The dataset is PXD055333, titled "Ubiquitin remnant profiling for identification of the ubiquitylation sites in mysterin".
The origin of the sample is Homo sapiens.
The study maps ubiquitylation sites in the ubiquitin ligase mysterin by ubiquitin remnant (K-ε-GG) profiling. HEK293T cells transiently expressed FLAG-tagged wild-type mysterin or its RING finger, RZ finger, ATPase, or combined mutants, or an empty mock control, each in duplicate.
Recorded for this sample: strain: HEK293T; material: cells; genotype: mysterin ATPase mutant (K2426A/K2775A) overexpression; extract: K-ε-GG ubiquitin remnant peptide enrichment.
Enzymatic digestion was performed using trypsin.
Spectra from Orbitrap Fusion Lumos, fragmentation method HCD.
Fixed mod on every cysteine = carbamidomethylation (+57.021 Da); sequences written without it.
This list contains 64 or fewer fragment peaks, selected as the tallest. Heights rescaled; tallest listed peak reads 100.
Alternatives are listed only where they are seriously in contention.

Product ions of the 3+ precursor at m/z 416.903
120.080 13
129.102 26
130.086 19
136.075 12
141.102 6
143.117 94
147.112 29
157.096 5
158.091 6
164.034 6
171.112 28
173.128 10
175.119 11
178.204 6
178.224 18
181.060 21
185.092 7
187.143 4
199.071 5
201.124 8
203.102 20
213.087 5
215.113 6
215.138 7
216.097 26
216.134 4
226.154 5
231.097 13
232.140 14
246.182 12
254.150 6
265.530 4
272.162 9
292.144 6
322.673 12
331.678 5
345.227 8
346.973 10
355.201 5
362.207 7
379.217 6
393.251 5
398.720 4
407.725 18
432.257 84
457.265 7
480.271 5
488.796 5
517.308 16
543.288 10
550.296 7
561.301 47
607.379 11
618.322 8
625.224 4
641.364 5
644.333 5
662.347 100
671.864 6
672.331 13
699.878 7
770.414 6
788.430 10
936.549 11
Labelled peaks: y1 (147.11) | y2 (246.18) | y3 (393.25) | y5 (607.38) | y7 (936.55) | y8++ (517.31) | b2 (216.10) | y1-H2O (129.10) | y1-NH3 (130.09) | b2-NH3 (199.07) | b9-NH3++ (543.29) | immonium F (120.08)
Best candidate: SQPSK[+114.0429]TLFVK
Confidence: high
Mods: a diglycine remnant of ubiquitin on K5
Chemical formula: C56H93N15O17
Monoisotopic mass: 1247.6874 Da
Share of listed intensity explained: 20%
Taxon: Homo sapiens
Observed mass: 1247.687 Da